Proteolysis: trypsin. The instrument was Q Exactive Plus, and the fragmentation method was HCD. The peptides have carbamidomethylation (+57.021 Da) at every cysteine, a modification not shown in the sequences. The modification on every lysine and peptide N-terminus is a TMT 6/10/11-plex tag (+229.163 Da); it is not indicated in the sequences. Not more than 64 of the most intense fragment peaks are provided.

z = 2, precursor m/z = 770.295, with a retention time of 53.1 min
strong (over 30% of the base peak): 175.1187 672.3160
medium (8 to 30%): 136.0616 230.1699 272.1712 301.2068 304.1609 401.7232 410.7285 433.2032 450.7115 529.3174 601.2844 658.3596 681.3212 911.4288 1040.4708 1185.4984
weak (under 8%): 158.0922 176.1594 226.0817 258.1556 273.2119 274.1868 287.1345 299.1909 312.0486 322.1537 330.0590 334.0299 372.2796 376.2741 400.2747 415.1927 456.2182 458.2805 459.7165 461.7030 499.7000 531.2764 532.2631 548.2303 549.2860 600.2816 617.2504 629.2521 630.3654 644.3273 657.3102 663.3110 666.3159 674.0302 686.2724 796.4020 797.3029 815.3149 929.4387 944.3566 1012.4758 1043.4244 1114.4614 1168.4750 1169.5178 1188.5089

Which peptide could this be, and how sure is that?
  AVEES[+79.9663]S[+79.9663]DEER (0.99)

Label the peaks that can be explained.
175.1187 is y1, 304.1609 is y2, 230.1699 is tag ion, 433.2032 is y3, 301.2068 is b1, 529.3174 is b3, 658.3596 is b4, 400.2747 is b2, 158.0922 is y1-NH3, 273.2119 is a1, 415.1927 is y3-H2O, 372.2796 is a2, 617.2504 is y5-H3PO4, 548.2303 is y4, 630.3654 is a4, 287.1345 is y2-NH3

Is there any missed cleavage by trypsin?
No.

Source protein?
HIRA-interacting protein 3 (HIRIP3, Q9BW71), residues 138 to 147.

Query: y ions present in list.
y1, y2, y3 and y4.

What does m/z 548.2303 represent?
mz=548.2303; ion=y4; description=the last 4 residues (DEER), charge 1+